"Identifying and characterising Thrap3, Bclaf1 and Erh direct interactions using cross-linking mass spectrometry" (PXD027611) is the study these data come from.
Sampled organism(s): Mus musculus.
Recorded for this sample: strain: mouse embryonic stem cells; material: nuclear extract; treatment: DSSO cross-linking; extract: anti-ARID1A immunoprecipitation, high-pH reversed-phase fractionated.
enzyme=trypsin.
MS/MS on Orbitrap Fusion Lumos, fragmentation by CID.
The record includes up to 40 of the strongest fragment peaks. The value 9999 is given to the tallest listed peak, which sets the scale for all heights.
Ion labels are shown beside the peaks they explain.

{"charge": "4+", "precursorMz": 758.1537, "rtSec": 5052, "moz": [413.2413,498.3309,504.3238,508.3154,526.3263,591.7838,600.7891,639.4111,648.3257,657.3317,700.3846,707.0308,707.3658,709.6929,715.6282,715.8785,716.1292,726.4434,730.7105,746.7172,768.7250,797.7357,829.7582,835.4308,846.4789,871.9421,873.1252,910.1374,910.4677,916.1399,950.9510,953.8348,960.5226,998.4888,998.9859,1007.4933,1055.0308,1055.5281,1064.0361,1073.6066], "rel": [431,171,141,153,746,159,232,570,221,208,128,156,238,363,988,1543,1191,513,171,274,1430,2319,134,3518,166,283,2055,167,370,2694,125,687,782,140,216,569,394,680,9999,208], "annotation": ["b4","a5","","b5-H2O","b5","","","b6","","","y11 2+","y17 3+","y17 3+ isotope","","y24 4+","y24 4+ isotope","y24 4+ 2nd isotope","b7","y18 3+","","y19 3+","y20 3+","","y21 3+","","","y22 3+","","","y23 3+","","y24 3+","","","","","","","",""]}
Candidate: GLIEIISNAAEYENIPIRHHEDNLLR
Estimated confidence: 0.90
Not ruled out: none in contention
Mods: none
Formula: C133H213N39O42
Error: +4.2 ppm
Backbone bonds with an ion: 9 of 25
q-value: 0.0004
From protein: U5 small nuclear ribonucleoprotein 200 kDa helicase (Snrnp200, Q6P4T2)
Location: 1844-1869
Taxon: Mus musculus
Neutral mass: 3028.586 Da
Order taken from the database: G1-L2, A10-I15, P16-R26